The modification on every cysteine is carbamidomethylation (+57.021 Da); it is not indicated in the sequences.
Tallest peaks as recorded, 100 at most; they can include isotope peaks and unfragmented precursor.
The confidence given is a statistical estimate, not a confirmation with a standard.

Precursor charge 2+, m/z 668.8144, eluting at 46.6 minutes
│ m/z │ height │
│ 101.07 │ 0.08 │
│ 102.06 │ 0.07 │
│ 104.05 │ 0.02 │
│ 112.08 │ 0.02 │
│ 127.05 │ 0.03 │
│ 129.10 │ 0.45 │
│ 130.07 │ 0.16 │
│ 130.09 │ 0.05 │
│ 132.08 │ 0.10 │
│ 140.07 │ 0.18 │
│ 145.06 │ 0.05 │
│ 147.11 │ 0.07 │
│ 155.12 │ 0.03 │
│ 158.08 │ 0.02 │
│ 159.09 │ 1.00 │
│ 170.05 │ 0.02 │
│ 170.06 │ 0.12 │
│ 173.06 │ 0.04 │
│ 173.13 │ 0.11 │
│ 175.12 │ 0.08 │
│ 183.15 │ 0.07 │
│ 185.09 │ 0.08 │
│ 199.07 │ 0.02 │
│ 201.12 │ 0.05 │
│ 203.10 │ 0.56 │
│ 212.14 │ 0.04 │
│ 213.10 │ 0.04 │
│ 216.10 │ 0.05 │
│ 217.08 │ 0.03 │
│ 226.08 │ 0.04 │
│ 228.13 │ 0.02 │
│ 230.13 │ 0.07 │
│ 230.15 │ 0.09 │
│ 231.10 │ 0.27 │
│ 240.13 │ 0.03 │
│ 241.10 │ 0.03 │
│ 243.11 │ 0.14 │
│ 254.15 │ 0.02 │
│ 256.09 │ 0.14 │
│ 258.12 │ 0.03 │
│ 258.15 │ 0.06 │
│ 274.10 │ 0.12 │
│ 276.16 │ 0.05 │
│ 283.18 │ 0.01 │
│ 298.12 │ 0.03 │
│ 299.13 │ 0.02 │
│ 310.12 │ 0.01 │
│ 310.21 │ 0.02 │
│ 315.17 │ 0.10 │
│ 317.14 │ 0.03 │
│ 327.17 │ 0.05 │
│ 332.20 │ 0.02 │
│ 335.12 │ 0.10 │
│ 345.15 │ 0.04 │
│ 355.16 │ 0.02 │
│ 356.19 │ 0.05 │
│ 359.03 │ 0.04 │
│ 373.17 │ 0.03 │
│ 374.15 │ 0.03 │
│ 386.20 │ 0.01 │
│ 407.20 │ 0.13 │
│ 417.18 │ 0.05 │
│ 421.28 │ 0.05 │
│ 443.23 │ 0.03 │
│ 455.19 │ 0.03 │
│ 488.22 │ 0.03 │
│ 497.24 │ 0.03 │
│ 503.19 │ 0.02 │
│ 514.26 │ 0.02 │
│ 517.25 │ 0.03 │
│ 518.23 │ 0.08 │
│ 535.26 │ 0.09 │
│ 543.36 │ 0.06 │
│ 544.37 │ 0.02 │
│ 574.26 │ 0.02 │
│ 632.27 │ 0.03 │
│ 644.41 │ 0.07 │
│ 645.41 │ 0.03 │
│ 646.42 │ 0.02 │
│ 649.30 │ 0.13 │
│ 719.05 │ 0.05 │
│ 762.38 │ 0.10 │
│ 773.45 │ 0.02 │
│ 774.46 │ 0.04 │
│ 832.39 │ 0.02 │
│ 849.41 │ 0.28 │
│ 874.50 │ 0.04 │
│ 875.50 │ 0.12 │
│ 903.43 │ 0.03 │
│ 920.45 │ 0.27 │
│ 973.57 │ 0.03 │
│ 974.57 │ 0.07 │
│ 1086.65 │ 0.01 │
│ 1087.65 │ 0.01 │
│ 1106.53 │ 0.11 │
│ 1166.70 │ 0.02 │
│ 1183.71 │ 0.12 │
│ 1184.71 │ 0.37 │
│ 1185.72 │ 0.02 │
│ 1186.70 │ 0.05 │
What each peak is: 147.11 [y1 +K] | 276.16 [y2 +E] | 407.20 [y3 +M] | 535.26 [y4 +Q] | 649.30 [y5 +N] | 762.38 [y6 +L] | 849.41 [y7 +S] | 920.45 [y8 +A] | 1106.53 [y9 +W] | 231.10 [b2 +TE] | 417.18 [b3 +W] | 488.22 [b4 +A] | 129.10 [y1-H2O] | 130.09 [y1-NH3] | 258.15 [y2-H2O] | 517.25 [y4-H2O] | 518.23 [y4-NH3] | 632.27 [y5-NH3] | 832.39 [y7-NH3] | 903.43 [y8-NH3] | 203.10 [a2] | 173.13 [SL-CO internal] | 201.12 [SL internal] | 228.13 [LN internal] | 230.13 [WA-CO internal] | 243.11 [NQ internal] | 258.12 [WA internal] | 315.17 [SLN internal] | 345.15 [WAS internal] | 356.19 [LNQ internal] | 374.15 [NQM internal] | 386.20 [ASLN internal] | 443.23 [SLNQ internal] | 503.19 [NQME internal] | 101.07 [immonium Q] | 102.06 [immonium E] | 104.05 [immonium M] | 159.09 [immonium W]
Rank 1: TEWASLNQMEK [0.99]
Modifications: none; Chemical formula: C57H89N15O20S; Precursor error: +1.0 ppm; Explained intensity: 59%; Cleavages seen: 9 of 10; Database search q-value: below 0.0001; From protein: Peptidase T (pepT, A0A0B7GVF1); Location: 388-398; Observed mass: 1335.614 Da; Order not fixed by the main ion series: T1-E2
Likely also present: GDTVSGATKPIVTETGLVVR (3+), giving 173.06 [b2] | 175.12 [y1] | 274.10 [b3] | 543.36 [y5] | 644.41 [y6] | 773.45 [y7] | 874.50 [y8] | 973.57 [y9] | 1086.65 [y10] | 1183.71 [y11]

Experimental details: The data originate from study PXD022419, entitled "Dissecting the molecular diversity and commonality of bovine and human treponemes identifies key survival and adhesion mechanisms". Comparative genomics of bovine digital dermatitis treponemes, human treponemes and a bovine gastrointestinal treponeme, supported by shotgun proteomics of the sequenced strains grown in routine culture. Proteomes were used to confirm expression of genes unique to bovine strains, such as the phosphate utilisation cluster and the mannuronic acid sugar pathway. Experimental condition: material: cell pellet. Proteins were subjected to digestion with trypsin. Note that the instrument was Q Exactive.